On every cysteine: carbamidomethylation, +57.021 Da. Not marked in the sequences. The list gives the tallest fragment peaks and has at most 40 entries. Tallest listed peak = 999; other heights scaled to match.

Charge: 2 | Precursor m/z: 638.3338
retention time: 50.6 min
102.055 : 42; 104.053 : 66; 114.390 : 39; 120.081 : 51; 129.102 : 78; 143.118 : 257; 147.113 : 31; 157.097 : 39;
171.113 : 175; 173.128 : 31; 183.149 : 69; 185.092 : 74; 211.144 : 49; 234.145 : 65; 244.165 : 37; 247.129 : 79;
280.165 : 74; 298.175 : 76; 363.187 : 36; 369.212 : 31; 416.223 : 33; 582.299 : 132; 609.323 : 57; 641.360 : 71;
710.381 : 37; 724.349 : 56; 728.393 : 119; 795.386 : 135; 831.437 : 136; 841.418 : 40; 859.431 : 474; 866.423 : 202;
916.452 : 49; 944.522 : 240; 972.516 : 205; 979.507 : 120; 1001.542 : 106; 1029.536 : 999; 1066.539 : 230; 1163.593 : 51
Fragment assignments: 247.129: y2 +ID; 641.360: b5; 728.393: b6 +S; 859.431: b7 +M; 972.516: b8 +I; 1029.536: b9 +G; 710.381: b6-H2O; 841.418: b7-H2O; 831.437: a7; 944.522: a8; 1001.542: a9; 143.118: int IG-CO; 171.113: int IG; 102.055: immonium E; 104.053: immonium M
Possible identities:
1) IRELESMIGID (99%)
Mods: none
Molecular formula: C54H94N14O19S
Calculated monoisotopic mass: 1274.6540 Da
Share of listed intensity explained: 62%
Bond coverage: 5 of 10
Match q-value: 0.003
Protein match: D-glutamate cyclase, mitochondrial (DGLUCY, Q7Z3D6)
Measured neutral mass: 1274.653 Da
Termini: one end was not made by the enzyme
Order not shown by the fragments: I1-E5, I10-D11

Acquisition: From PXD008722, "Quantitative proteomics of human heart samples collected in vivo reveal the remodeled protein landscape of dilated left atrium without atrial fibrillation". The sample derives from Homo sapiens. Proteolysis was carried out with trypsin. Instrument: Q Exactive (fragmentation by HCD).